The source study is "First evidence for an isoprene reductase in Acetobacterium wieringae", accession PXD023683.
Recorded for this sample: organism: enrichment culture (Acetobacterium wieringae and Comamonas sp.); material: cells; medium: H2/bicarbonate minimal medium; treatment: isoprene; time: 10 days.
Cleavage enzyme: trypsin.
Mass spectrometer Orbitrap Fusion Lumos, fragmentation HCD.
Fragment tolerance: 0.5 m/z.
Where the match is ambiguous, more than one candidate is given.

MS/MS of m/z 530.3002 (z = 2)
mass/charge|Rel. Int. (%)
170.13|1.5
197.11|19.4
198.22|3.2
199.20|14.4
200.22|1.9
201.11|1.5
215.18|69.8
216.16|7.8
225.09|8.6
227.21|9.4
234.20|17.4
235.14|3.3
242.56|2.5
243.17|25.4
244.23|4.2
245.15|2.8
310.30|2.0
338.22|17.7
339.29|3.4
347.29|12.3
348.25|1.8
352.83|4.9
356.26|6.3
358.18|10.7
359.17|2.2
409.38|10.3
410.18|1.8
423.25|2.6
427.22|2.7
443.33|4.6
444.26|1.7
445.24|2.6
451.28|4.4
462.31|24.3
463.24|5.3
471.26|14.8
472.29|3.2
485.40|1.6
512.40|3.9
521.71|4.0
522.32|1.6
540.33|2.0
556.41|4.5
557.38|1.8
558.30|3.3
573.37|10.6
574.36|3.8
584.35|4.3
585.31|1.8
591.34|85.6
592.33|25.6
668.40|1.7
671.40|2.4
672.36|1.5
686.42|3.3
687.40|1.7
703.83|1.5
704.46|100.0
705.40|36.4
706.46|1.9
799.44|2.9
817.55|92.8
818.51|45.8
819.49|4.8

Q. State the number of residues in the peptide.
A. Length: 9 residues.

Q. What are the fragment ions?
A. 234.20 -> y2, 347.29 -> y3, 462.31 -> y4, 591.34 -> y5, 704.46 -> y6, 352.83 -> y6(2+), 817.55 -> y7, 409.38 -> y7(2+), 243.17 -> b2, 356.26 -> b3, 445.24 -> y4-NH3, 573.37 -> y5-H2O, 686.42 -> y6-H2O, 799.44 -> y7-H2O, 225.09 -> b2-H2O, 338.22 -> b3-H2O, 451.28 -> b4-H2O, 215.18 -> a2, 463.24 -> y4 M+1, 592.33 -> y5 M+1, 705.40 -> y6 M+1, 818.51 -> y7 M+1

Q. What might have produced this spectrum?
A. EILLEDISK [confident]

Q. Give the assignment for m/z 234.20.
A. At m/z 234.20 the ion is y2, which denotes the last 2 residues (SK), charge 1+.

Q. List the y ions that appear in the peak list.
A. y2, y3, y4, y5, y6 and y7.

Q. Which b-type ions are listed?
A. b2 and b3.